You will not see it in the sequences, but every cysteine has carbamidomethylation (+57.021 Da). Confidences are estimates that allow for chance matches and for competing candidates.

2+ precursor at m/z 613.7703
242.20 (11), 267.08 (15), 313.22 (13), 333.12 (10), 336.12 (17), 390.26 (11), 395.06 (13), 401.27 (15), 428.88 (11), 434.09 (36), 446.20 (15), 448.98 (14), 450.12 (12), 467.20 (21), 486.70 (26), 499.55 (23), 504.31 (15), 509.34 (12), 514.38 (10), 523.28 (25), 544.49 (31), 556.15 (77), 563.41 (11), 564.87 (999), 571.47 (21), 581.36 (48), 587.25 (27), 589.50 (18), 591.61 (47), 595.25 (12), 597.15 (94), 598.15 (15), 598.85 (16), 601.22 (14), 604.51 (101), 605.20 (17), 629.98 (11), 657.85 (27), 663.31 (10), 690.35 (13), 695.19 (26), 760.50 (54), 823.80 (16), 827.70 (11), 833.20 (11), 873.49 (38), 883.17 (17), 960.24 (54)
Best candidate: S(+79.97)VSLYYTGEK 99%
Mods: phosphorylation on S1 | Theoretical neutral mass: 1225.5268 Da | Intensity explained: 64% | Cleavages seen: 5 of 9 | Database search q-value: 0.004 | Protein match: Nucleolin (Ncl, P09405)
Fragment ions:
434.09 y4
467.20 b4
564.87 precursor-H3PO4++
597.15 y5
598.15 y5 M+1
604.51 precursor-H2O++
695.19 b6-H3PO4
873.49 y7
960.24 y8

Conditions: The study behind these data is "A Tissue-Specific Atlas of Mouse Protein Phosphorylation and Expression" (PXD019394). Derived from Mus musculus. Experimental condition: run type: fraction series; material: testis; extract: phosphopeptides, SCX-IMAC enrichment; fraction: 3. Digest: trypsin. Instrument = LTQ Orbitrap; fragmentation = CID. Fragment m/z values are accurate only to about 0.5.